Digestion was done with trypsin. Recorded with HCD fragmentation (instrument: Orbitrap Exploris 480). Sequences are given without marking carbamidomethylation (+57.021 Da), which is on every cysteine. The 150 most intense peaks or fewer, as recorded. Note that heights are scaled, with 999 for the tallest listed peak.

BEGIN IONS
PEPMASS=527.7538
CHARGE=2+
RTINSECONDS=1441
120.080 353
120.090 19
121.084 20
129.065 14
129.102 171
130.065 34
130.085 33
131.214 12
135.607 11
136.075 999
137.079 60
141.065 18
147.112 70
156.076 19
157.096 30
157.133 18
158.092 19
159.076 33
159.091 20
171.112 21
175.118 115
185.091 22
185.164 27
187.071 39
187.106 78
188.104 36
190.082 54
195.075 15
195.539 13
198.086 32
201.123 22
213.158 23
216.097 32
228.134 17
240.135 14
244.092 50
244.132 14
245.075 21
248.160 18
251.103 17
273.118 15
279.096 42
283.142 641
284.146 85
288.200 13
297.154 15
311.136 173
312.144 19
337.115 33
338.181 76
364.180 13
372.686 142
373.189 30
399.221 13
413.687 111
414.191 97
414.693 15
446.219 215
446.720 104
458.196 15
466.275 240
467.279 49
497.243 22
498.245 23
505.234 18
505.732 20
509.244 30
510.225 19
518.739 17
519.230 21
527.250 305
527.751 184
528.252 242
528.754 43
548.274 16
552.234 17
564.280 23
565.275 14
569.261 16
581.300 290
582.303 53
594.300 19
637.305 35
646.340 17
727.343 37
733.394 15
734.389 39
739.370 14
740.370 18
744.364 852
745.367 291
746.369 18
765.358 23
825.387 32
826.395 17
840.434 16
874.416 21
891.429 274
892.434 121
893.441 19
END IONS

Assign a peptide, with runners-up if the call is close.
YFYDKYR - 99%

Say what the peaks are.
- y(1)+ +R, 175.118
- y(2)+ +Y, 338.181
- y(3)+ +K, 466.275
- y(4)+ +D, 581.300
- y(5)+ +Y, 744.364
- y(5)++, 372.686
- y(6)+ +F, 891.429
- y(6)++, 446.219
- b(2)+ +YF, 311.136
- y(1)-NH3+, 158.092
- y(4)-NH3+, 564.280
- y(5)-NH3+, 727.343
- a(2)+, 283.142
- precursor++, 527.751
- int YD-CO, 251.103
- int YD, 279.096
- imm F, 120.080
- imm Y, 136.075
- imm F M+1, 121.084
- imm Y M+1, 137.079
- a(2)+ M+1, 284.146
- y(5)++ M+1, 373.189
- y(6)++ M+1, 446.720
- y(3)+ M+1, 467.279
- precursor++ M+1, 528.252
- precursor++ M+2, 528.754
- y(4)+ M+1, 582.303
- y(5)+ M+1, 745.367
- y(5)+ M+2, 746.369
- y(6)+ M+1, 892.434
- y(6)+ M+2, 893.441

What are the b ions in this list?
b2.

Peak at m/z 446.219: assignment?
At m/z 446.219 the ion is y(6)++, which denotes the last 6 residues (FYDKYR), charge 2+.

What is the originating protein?
Protein argonaute-1 (alg-1, G5EES3), residues 475 to 481.

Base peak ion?
It is imm Y at m/z 136.075: the immonium ion of tyrosine.